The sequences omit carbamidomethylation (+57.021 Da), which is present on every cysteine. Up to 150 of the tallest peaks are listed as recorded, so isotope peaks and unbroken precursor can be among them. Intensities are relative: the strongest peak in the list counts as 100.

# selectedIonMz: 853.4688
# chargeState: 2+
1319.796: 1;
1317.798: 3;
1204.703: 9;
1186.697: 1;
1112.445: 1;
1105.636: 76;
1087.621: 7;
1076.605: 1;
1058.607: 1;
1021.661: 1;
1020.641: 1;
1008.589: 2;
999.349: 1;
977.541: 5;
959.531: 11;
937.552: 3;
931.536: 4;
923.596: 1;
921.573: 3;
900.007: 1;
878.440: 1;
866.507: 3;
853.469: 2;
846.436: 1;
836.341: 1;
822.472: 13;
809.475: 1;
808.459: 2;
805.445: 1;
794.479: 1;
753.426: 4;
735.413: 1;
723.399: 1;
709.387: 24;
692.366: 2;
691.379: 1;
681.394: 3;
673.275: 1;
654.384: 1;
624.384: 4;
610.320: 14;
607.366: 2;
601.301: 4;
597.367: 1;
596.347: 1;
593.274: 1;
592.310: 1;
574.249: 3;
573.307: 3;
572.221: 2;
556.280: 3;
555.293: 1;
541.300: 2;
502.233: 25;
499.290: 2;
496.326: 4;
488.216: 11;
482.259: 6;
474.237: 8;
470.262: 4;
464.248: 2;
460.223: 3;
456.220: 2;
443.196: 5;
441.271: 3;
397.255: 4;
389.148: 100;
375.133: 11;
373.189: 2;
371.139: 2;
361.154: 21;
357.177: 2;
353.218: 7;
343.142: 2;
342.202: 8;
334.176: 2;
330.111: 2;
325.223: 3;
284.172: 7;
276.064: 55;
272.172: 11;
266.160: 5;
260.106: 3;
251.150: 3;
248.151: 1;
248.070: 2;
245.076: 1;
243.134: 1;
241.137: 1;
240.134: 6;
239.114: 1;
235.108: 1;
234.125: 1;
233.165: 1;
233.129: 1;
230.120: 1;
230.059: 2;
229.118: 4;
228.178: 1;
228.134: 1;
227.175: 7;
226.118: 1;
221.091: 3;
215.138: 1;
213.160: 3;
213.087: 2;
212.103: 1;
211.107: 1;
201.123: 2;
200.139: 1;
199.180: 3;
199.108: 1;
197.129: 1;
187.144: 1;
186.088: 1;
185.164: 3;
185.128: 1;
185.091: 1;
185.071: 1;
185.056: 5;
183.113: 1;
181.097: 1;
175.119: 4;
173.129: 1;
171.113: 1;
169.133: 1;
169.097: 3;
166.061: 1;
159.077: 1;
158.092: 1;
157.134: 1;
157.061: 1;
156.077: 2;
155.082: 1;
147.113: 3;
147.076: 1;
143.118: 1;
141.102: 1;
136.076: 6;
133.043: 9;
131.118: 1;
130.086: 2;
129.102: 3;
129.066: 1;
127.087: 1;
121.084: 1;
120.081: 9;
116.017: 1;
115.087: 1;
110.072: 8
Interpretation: CDILVPAAIEQVIHK
Probability: 0.99
Modifications: only the fixed ones; Monoisotopic mass: 1704.9233 Da; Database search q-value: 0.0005; Order not shown by the fragments: C1-D2
Peak annotations: 147.113 y1, 284.172 y2, 397.255 y3, 496.326 y4, 624.384 y5, 753.426 y6, 866.507 y7, 937.552 y8, 1008.589 y9, 1105.636 y10, 1204.703 y11, 1317.798 y12, 276.064 b2, 389.148 b3, 502.233 b4, 601.301 b5, 129.102 y1-H2O, 130.086 y1-NH3, 266.160 y2-H2O, 735.413 y6-H2O, 1087.621 y10-H2O, 1186.697 y11-H2O, 371.139 b3-H2O, 133.043 a1, 248.070 a2, 361.154 a3, 474.237 a4, 573.307 a5, 853.469 p^2, 141.102 internal PA-CO, 157.134 internal AI-CO, 169.097 internal PA, 169.133 internal VP-CO, 185.128 internal AI, 185.164 internal LV-CO, 197.129 internal VP, 199.180 internal IL-CO, 200.139 internal QV-CO, 201.123 internal DI-CO, 213.160 internal LV, 215.138 internal IE-CO, 227.175 internal IL, 228.134 internal QV, 229.118 internal DI, 240.134 internal PAA, 243.134 internal IE, 251.150 internal IH, 342.202 internal DIL, 353.218 internal PAAI, 357.177 internal EQV, 441.271 internal DILV, 470.262 internal IEQV, 482.259 internal PAAIE, 610.320 internal PAAIEQ, 110.072 immonium H, 228.178 internal IL M+1, 230.120 internal DI M+1, 241.137 internal PAA M+1

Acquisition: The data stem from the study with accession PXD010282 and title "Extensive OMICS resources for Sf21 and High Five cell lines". Organisms in this study: Spodoptera frugiperda and Trichoplusia ni. Enzyme used for proteolysis: trypsin. Processing: isotope clusters collapsed and converted to charge 1; other peaks left as measured.